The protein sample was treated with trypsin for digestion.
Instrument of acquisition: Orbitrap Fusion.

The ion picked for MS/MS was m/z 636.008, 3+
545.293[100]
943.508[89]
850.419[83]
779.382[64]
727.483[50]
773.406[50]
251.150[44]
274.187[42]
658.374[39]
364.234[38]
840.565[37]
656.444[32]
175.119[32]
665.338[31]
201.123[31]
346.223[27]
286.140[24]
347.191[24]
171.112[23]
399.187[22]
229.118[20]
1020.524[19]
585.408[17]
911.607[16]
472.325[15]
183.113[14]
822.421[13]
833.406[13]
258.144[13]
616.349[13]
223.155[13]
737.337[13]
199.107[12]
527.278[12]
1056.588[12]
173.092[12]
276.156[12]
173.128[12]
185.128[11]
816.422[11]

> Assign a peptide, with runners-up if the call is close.
HLIWDNALGLDLPTAEK
Match probability: 0.99

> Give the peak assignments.
276.156: y2, 347.191: y3, 545.293: y5, 658.374: y6, 773.406: y7, 943.508: y9, 1056.588: y10, 251.150: b2, 364.234: b3, 665.338: b5, 779.382: b6, 850.419: b7, 1020.524: b9, 258.144: y2-H2O, 527.278: y5-H2O, 346.223: b3-H2O, 223.155: a2, 822.421: a7, 171.112: int. LG, 173.092: int. TA, 185.128: int. AL, 199.107: int. PT, 201.123: int. LD-CO, 229.118: int. LD, 286.140: int. GLD, 399.187: int. PTAE